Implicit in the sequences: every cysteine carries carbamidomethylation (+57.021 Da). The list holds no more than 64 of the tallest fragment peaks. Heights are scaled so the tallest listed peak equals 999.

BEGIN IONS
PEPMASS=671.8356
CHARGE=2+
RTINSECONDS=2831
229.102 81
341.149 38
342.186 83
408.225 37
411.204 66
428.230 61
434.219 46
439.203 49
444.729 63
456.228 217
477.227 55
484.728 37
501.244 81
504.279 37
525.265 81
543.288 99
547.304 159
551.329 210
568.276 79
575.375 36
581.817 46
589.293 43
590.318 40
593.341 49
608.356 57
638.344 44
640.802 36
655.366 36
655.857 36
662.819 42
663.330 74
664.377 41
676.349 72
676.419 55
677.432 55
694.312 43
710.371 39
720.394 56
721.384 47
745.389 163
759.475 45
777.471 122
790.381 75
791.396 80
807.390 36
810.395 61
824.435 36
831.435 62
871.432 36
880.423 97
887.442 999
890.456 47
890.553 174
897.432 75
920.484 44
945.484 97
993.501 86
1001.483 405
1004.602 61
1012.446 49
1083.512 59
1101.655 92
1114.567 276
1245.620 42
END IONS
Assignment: PMLNPNEIQMR, probability 99%
PTMs: none
Monoisotopic mass: 1341.6533 Da
Mass error: +2.5 ppm
Explained intensity: 47%
Bonds covered: 8 of 10
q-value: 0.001
Neutral mass: 1341.657 Da
Interpreted peaks:
434.219  y3
547.304  y4
676.349  y5
790.381  y6
887.442  y7
1001.483  y8
501.244  y8 2+
1114.567  y9
1245.620  y10
229.102  b2
342.186  b3
456.228  b4
439.203  b4-NH3
428.230  a4
663.330  prec-NH3 2+
341.149  internal PNE

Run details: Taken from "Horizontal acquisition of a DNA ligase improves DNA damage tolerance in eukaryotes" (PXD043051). Species sampled: Adineta vaga. Sample conditions: material: whole animal soluble protein extract. Enzymatic digestion was performed using trypsin. The data come from timsTOF Pro.